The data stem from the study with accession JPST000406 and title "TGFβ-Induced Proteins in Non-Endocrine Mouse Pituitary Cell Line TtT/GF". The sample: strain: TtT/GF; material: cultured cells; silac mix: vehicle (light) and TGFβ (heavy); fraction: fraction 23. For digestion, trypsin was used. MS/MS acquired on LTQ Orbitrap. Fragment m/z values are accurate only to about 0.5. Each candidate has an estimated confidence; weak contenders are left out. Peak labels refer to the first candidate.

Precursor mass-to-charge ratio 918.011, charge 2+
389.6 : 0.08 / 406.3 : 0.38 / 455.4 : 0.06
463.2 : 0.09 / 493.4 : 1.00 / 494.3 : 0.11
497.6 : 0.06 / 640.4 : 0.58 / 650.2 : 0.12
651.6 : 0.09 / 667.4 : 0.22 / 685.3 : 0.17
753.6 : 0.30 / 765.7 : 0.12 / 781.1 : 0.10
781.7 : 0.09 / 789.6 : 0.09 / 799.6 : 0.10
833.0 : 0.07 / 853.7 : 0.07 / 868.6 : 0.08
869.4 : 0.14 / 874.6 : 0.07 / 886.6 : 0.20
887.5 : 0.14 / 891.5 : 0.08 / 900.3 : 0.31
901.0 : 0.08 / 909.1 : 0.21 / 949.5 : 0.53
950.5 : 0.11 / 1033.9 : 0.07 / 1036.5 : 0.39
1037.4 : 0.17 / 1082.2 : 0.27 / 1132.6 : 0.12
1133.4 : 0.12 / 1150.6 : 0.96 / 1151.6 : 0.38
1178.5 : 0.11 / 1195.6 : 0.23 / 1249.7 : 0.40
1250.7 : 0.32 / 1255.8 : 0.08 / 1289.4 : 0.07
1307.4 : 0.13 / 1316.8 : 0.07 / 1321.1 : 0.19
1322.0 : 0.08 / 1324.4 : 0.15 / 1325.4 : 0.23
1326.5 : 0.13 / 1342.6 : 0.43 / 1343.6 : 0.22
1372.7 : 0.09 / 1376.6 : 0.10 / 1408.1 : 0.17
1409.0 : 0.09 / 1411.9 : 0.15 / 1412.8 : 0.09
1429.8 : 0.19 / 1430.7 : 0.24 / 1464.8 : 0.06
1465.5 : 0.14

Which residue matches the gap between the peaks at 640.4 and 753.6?
Gap 113.2: leucine or isoleucine (L/I), residue mass 113.1.

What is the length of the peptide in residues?
19 residues in total.

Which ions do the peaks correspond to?
406.3 y4, 493.4 y5, 494.3 y5 13C, 640.4 y6, 667.4 b8-H2O, 685.3 b8, 753.6 y7, 789.6 y16++, 799.6 b9, 833.0 y17++, 869.4 b10-NH3, 886.6 b10, 887.5 b10 13C, 909.1 precursor-H2O++, 949.5 y9, 950.5 y9 13C, 1036.5 y10, 1037.4 y10 13C, 1132.6 y11-H2O, 1150.6 y11, 1151.6 y11 13C, 1195.6 b13, 1249.7 y12, 1250.7 y12 13C, 1342.6 b14, 1343.6 b14 13C, 1411.9 b15-H2O, 1429.8 b15, 1464.8 y15

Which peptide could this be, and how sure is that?
GLSLGSAVNSPVLFSPAGR[+6.0201], confident, 99%